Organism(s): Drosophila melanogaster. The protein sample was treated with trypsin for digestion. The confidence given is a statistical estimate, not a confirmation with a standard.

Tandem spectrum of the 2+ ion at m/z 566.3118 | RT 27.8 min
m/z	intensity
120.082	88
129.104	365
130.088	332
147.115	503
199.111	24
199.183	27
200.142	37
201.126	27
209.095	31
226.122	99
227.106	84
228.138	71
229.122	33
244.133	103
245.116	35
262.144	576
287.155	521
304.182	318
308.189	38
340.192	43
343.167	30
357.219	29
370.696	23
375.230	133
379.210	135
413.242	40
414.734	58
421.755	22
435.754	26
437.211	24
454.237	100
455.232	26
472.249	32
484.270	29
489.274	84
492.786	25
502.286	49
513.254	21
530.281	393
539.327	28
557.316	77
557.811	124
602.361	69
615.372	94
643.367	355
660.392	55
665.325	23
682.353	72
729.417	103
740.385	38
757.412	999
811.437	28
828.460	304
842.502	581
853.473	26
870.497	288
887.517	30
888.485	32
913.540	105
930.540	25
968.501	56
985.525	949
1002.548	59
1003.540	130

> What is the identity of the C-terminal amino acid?
Lysine, K.

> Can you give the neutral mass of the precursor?
Computed: 1130.609 Da. Method: (m/z − 1.00728) × 2.

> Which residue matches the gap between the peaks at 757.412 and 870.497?
Taking the difference yields 113.085, in agreement with leucine or isoleucine (L/I), residue mass 113.084.

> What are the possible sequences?
FRPEINLDK, 99%

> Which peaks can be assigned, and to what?
mz,ion
757.412,b6
985.525,b8
842.502,a7
262.144,y2
287.155,b2-17
147.115,y1
530.281,b4
129.104,y1-18
643.367,b5
130.088,y1-17
304.182,b2
828.460,y7
870.497,b7
379.210,b6^2
375.230,y3
557.811,precursor-17^2
729.417,a6
244.133,y2-18
454.237,int PEIN
615.372,a5
120.082,imm. F
227.106,int PE
489.274,y4
557.316,precursor-18^2
682.353,int PEINLD
228.138,int IN
602.361,y5
414.734,y7^2
968.501,b8-17
502.286,a4
340.192,int PEI
740.385,b6-17
200.142,int IN-28
245.116,y2-17
229.122,int LD
472.249,y4-17
209.095,int PE-18
343.167,int NLD
484.270,y8-17^2
357.219,y3-18
811.437,y7-17
201.126,int LD-28
853.473,b7-17
435.754,b7^2
492.786,y8^2
199.111,int PE-28
370.696,b6-17^2
513.254,b4-17